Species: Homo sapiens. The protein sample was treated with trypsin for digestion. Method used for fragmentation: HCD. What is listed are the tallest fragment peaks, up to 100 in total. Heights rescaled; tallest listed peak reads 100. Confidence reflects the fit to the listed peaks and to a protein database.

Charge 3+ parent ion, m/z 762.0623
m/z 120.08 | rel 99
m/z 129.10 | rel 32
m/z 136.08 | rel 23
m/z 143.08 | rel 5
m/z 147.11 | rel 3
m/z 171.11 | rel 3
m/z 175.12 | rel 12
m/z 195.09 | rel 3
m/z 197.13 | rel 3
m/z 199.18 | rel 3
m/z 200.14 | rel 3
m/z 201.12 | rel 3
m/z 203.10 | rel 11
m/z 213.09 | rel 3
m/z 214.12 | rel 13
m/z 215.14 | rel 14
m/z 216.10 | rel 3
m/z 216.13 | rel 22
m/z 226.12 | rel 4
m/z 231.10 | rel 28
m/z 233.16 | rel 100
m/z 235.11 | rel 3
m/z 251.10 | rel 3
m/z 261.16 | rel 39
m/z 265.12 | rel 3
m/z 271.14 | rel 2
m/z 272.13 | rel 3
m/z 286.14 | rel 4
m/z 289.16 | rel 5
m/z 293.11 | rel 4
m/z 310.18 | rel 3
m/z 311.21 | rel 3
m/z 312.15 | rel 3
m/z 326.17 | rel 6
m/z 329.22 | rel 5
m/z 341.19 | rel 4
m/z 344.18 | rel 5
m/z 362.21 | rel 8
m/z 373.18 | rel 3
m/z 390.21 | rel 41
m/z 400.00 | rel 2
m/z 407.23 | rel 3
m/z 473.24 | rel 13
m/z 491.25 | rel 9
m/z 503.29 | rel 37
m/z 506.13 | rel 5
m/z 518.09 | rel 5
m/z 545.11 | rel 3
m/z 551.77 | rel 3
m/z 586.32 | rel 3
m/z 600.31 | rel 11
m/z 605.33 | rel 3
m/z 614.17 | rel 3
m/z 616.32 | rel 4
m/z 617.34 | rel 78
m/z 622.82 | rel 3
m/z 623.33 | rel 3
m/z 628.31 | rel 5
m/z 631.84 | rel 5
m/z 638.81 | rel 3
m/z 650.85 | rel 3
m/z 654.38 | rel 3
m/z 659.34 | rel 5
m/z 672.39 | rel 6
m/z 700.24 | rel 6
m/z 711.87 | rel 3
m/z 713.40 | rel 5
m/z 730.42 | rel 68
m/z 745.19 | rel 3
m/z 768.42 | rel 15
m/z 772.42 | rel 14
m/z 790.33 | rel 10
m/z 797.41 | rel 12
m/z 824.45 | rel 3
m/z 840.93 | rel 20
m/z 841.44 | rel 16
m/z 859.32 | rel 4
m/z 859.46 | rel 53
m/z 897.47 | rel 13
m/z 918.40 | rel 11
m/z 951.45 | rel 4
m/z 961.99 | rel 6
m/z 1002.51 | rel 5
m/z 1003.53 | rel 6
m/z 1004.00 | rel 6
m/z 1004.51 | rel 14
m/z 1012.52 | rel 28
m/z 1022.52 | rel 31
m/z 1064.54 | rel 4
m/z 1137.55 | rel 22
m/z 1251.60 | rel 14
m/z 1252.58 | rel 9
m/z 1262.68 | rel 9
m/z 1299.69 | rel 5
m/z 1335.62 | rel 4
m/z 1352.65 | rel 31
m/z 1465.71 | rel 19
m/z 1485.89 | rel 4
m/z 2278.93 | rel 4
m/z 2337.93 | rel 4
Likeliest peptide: FLTEISKLTNDYELNITNR
Match probability: 99%
Not ruled out: -
PTMs: none
Formula: C101H162N26O34
Intensity explained: 78%
Protein match: Serpin B13 (SERPINB13, Q9UIV8)
Interpreted peaks: 175.12: y1, 289.16: y2, 390.21: y3, 503.29: y4, 617.34: y5, 730.42: y6, 859.46: y7, 1022.52: y8, 1137.55: y9, 1251.60: y10, 1352.65: y11, 1465.71: y12, 797.41: y13++, 840.93: y14++, 897.47: y15++, 961.99: y16++, 1012.52: y17++, 261.16: b2, 362.21: b3, 491.25: b4, 1262.68: b11, 631.84: b11++, 272.13: y2-NH3, 373.18: y3-NH3, 600.31: y5-NH3, 713.40: y6-NH3, 841.44: y7-H2O, 1004.51: y8-H2O, 1335.62: y11-NH3, 1004.00: y17-NH3++, 473.24: b4-H2O, 586.32: b5-H2O, 622.82: b11-H2O++, 623.33: b11-NH3++, 233.16: a2, 197.13: internal LT-H2O, 201.12: internal IS, 203.10: internal TE-CO, 213.09: internal TE-H2O, 215.14: internal LT, 216.10: internal TN, 216.13: internal SK, 231.10: internal TE, 265.12: internal YE-CO, 293.11: internal YE, 311.21: internal ISK-H2O, 329.22: internal ISK, 120.08: imm F, 136.08: imm Y